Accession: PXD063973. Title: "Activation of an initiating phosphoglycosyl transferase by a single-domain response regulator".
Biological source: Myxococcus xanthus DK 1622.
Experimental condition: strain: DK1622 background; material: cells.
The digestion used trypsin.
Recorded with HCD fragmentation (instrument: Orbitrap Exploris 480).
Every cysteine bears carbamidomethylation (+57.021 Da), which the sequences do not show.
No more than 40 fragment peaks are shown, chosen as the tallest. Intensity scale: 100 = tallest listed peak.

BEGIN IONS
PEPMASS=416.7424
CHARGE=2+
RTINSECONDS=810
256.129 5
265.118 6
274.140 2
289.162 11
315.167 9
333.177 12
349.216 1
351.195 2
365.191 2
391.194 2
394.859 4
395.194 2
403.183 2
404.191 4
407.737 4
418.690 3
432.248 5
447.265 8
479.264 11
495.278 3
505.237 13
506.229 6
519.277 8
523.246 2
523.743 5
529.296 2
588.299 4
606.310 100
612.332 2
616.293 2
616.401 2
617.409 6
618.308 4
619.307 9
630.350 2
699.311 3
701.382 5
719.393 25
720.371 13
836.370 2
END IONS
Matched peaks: 333.177 (y3 +EGK), 432.248 (y4 +V), 519.277 (y5 +S), 606.310 (y6 +S), 719.393 (y7 +L), 315.167 (y3-18), 588.299 (y6-18), 701.382 (y7-18), 351.195 (y7-18^2+), 407.737 (precursor-18^2+), 256.129 (int. SSV-18), 274.140 (int. SSV), 403.183 (int. SSVE)
Proposed peptide: LLSSVEGK, firm
Modifications: none
Calculated mass: 831.4702 Da
Precursor mass error: +0.1 ppm
Cleavages seen: 5 of 7
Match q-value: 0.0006
Organism: Myxococcus xanthus
Likely interfering peptide: AKDTLTITDNR/3 at m/z 416.56, with 289.162 (y2), 404.191 (y3), 505.237 (y4), 529.296 (b5), 630.350 (b6)